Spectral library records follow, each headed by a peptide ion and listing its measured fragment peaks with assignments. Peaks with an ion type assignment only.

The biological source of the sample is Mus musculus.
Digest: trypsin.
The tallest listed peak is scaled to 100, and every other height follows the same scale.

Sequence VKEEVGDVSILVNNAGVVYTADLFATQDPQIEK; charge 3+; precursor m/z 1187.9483
120.081 5 imm F
129.102 16 y1-H2O
130.086 5 y1-NH3
136.076 8 imm Y
147.113 9 y1
201.123 5 int(SI)
226.118 11 int(PQ)
228.171 3 b2
229.092 5 int(NN)
258.144 13 y2-H2O
265.118 3 int(YT)
276.155 13 y2
288.119 5 int(TAD)
314.210 3 int(SIL)
327.203 3 int(LVN)
339.203 8 b3-H2O
341.146 5 int(QDP)
357.151 5 int(NNAG)
389.240 11 y3
451.181 7 int(YTAD)
454.229 6 int(DPQI)
468.247 7 b4-H2O
486.256 8 b4
585.326 10 b5
596.342 3 y5-H2O
614.351 100 y5
642.351 3 b6
729.377 23 y6
739.356 3 b7-H2O
757.371 11 b7
784.427 5 b15^2
804.425 5 b16-NH3^2
812.934 6 b16^2
838.427 3 b8-H2O
853.955 3 b17-NH3^2
856.440 14 b8
857.438 16 y7
862.465 5 b17^2
925.466 5 b9-H2O
941.460 4 y8-NH3
943.472 6 b9
958.484 35 y8
1011.514 5 y9-H2O
1029.521 42 y9
1038.549 7 b10-H2O
1056.559 15 b10
1070.578 3 b21-H2O^2
1169.644 13 b11
1176.589 38 y10
1268.708 13 b12
1289.674 10 y11
1382.757 3 b13
1404.700 16 y12
1475.738 11 y13
1567.829 3 b15
1576.784 10 y14
1739.851 9 y15
1823.002 4 b18
1838.929 5 y16
Match probability: 0.99

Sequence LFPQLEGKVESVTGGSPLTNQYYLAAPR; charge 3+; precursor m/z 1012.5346
120.081 55 imm F
136.076 26 imm Y
175.119 26 y1
183.149 25 int(PL-CO)
201.124 7 int(VT)
211.144 18 int(PL)
216.097 11 int(TN)
226.119 60 int(PQ)
233.165 54 a2
245.130 9 int(FP)
255.145 9 y2-NH3
261.159 22 b2
272.172 62 y2
339.204 26 int(PQL)
343.208 63 y3
414.245 44 y4
468.241 22 int(PQLE)
527.330 38 y5
554.291 11 int(PLTNQ)
653.360 14 int(PQLEGK)
690.393 42 y6
694.874 14 y12-H2O^2
695.368 24 y12-NH3^2
703.875 67 y12^2
728.393 11 b6
747.380 9 y13^2
853.459 57 y7
981.513 28 y8
1095.556 61 y9
1196.607 64 y10
1275.658 9 y24^2
1309.699 18 y11
1388.216 16 y26^2
1388.738 19 y12-H2O
1406.742 100 y12
1493.777 8 y13
1607.820 22 y15
1629.843 10 b16
1708.853 16 y16
1709.881 8 b17-NH3
Match probability: 0.99

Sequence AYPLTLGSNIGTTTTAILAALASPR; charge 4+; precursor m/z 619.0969
136.076 69 imm Y
157.133 14 int(AI-CO)
159.076 4 int(GT)
173.091 4 int(TA)
175.120 17 y1
183.149 15 int(PL-CO)
185.092 11 int(SP)
185.128 14 int(AI)
187.144 4 int(LT-CO)
199.180 10 int(IL-CO)
203.101 4 int(TT)
207.113 71 a2
211.144 14 int(PL)
215.138 4 int(LT)
227.174 5 int(IL)
235.108 21 b2
255.145 16 y2-NH3
256.165 6 int(LAA)
261.122 3 int(YP)
268.164 3 int(TAI-H2O)
272.170 21 y2
286.176 4 int(TAI)
294.181 14 int(PLT-H2O)
312.192 15 int(PLT)
332.160 8 b3
342.178 5 y3-NH3
359.203 53 y3
412.229 9 y4-H2O
425.275 5 int(PLTL)
430.241 100 y4
445.243 4 b4
482.297 5 int(PLTLG)
528.285 5 b5-H2O
543.324 68 y5
546.291 5 b5
614.362 83 y6
641.367 8 b6-H2O
659.375 8 b6
667.381 4 y7-H2O
685.398 88 y7
716.393 4 b7
798.484 53 y8
899.452 4 b9-H2O
900.444 3 b9-NH3
911.567 23 y9
917.471 7 b9
982.607 11 y10
1030.547 4 b10
1083.653 8 y11
Match probability: 0.99

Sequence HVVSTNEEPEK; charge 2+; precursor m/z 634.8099
102.055 3 imm E
110.072 64 imm H
129.102 14 y1-H2O
130.086 8 y1-NH3
147.113 14 y1
199.107 4 int(EP-CO)
209.140 100 a2
227.102 11 int(EP)
237.134 74 b2
244.091 2 int(NE)
258.143 4 y2-H2O
276.154 3 y2
307.143 3 y5-H2O^2
318.192 20 b3-H2O
336.203 12 b3
355.196 4 y3-H2O
373.208 61 y3
384.189 1 b7^2
405.224 1 b4-H2O
423.233 2 b4
432.172 2 int(STNE)
440.197 1 b8-NH3^2
484.239 11 y4-H2O
502.252 9 y4
506.273 2 b5-H2O
524.281 1 b5
625.802 4 p-H2O^2
631.293 3 y5
638.325 3 b6
739.373 1 a7
745.337 3 y6
767.367 7 b7
846.378 6 y7
868.412 4 a8
878.396 3 b8-H2O
896.410 16 b8
933.416 22 y8
1014.464 3 y9-H2O
1032.484 79 y9
1122.504 3 b10
1131.552 21 y10
Match probability: 0.99

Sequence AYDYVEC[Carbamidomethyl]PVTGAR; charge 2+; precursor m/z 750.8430
102.055 3 imm E
136.076 46 imm Y
159.076 3 int(TG)
169.133 2 int(PV-CO)
173.128 15 int(VT-CO)
175.119 15 y1
183.112 3 int(VT-H2O)
197.127 2 int(PV)
201.123 11 int(VT)
207.113 43 a2
229.117 4 int(VE)
235.107 23 b2
235.143 7 int(YV-CO)
251.103 14 int(YD-CO)
263.139 6 int(YV)
279.097 26 int(YD)
290.079 2 int(EC[Carbamidomethyl])
303.178 7 y3
350.134 64 b3
378.164 8 int(DYV)
380.693 2 y7^2
387.199 2 y4-NH3
389.149 2 int(VEC[Carbamidomethyl])
392.182 2 int(YVE)
442.161 5 int(YDY)
485.202 13 a4
503.293 2 y5
507.209 2 int(DYVE)
513.196 9 b4
584.268 4 a5
600.346 46 y6
612.263 3 b5
743.352 2 y7-NH3
760.376 53 y7
871.407 8 y8-H2O
889.419 100 y8
988.487 53 y9
1151.551 22 y10
1266.576 26 y11
Match probability: 0.99

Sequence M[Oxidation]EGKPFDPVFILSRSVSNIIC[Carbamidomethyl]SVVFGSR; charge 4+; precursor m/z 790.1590
102.055 7 imm E
120.081 71 imm F
133.043 11 imm C(cam)
159.077 7 int(EG-CO)
175.119 19 y1
186.124 9 int(GK)
187.070 5 int(EG)
187.108 6 int(SV)
197.129 6 int(PV)
199.180 16 int(IL-CO)
200.140 7 int(NI-CO)
201.123 16 int(LS)
227.176 18 int(IL)
228.134 8 int(NI)
277.085 14 b2
319.172 16 y3
334.105 5 b3
459.703 9 b8^2
462.199 9 b4
466.238 36 y4
509.240 6 b9^2
565.308 66 y5
582.774 11 b10^2
639.315 8 b11^2
664.379 18 y6
751.408 39 y7
821.344 19 b7
893.435 8 y8-H2O
911.434 100 y8
940.992 9 y17^2
945.488 7 b17-NH3^2
1011.015 43 b18^2
1011.510 67 b18^2 isotope
1017.464 13 b9
1024.513 23 y9
1067.548 35 b19^2
1071.073 13 y19^2
1071.581 19 y19^2 isotope
Match probability: 0.99